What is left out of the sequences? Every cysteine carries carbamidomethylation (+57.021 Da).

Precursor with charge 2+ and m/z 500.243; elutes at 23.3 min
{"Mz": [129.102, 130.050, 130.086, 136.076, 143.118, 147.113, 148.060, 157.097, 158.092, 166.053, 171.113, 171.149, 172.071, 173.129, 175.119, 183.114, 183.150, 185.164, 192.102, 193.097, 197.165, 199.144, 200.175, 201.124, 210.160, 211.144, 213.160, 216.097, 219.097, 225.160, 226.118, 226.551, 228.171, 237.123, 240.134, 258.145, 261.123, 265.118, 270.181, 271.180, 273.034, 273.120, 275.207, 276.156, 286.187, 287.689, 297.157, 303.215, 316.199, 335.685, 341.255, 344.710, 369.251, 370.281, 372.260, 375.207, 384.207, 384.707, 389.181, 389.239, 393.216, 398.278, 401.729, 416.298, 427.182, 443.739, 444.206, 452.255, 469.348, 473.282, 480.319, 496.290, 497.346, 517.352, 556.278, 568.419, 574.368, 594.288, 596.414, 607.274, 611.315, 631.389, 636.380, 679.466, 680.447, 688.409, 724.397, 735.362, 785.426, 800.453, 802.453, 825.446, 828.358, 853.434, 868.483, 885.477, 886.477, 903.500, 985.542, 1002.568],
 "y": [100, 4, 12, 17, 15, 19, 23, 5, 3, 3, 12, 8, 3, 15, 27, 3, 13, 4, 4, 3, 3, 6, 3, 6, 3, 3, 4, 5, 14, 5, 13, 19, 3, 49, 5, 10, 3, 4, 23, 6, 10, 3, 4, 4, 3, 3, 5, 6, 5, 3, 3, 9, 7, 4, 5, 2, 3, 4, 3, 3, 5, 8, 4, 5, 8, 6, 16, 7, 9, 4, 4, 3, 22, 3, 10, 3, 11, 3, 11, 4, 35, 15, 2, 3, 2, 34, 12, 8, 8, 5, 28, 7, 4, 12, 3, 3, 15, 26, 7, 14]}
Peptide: TYKYPQAE
How sure: low, 55%
Competing matches: none of these - low, 45%
Neutral mass: 998.471 Da
Interpreted peaks: 130.050 -> y1-H2O, 136.076 -> Imm-Y, 148.060 -> y1, 219.097 -> y2, 237.123 -> a2, 265.118 -> b2, 375.207 -> b3-H2O, 393.216 -> b3, 427.182 -> y4-NH3, 444.206 -> y4, 556.278 -> b4, 607.274 -> y5, 735.362 -> y6

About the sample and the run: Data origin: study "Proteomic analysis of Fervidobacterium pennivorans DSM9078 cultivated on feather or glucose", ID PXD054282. Origin (species): Fervidobacterium pennivorans DSM 9078. Recorded for this sample: strain: DSM 9078; genome: CP003260. Digest: trypsin. Instrument of acquisition: Orbitrap Exploris 480.